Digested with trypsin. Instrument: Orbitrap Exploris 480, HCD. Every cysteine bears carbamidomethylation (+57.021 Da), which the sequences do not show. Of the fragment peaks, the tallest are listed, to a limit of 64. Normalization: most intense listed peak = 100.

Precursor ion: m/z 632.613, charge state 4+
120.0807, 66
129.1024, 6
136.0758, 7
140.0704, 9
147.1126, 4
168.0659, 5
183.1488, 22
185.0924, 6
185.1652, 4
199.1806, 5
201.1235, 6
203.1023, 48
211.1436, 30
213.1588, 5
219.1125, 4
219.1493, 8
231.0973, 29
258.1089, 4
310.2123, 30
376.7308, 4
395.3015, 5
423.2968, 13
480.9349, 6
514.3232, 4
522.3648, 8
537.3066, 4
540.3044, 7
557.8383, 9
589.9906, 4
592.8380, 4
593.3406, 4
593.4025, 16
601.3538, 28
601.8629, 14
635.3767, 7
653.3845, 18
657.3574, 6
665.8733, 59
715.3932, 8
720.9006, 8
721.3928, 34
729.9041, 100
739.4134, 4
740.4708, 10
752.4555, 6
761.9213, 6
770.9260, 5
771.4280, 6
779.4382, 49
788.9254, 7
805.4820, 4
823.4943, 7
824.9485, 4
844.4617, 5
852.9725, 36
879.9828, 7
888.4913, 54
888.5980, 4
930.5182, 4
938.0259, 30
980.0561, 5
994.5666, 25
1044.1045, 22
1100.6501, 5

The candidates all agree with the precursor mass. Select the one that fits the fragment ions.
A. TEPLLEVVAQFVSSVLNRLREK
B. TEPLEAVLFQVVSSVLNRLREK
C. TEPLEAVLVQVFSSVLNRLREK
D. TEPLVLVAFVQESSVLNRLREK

Answer: D

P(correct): 99%
Peak assignments:
120.0807 → imm F
129.1024 → y1-H2O
147.1126 → y1
183.1488 → int. PL-CO
185.1652 → int. LV-CO
203.1023 → a2
211.1436 → int. PL
213.1588 → int. LV
219.1125 → int. AF
231.0973 → b2
258.1089 → int. QE
310.2123 → int. PLV
423.2968 → int. PLVL
514.3232 → y8(2+)
522.3648 → int. PLVLV
540.3044 → b5
557.8383 → y9(2+)
592.8380 → y10-NH3(2+)
593.3406 → y10-NH3(2+) iso1
593.4025 → int. PLVLVA
601.3538 → y10(2+)
635.3767 → b6-H2O
653.3845 → b6
657.3574 → y11-NH3(2+)
665.8733 → y11(2+)
720.9006 → y12-H2O(2+)
721.3928 → y12-NH3(2+)
729.9041 → y12(2+)
752.4555 → b7
770.9260 → y13-NH3(2+)
771.4280 → y13-NH3(2+) iso1
779.4382 → y13(2+)
805.4820 → b8-H2O
823.4943 → b8
844.4617 → y14-NH3(2+)
852.9725 → y14(2+)
879.9828 → y15-NH3(2+)
888.4913 → y15(2+)
938.0259 → y16(2+)
994.5666 → y17(2+)
1044.1045 → y18(2+)
1100.6501 → y19(2+)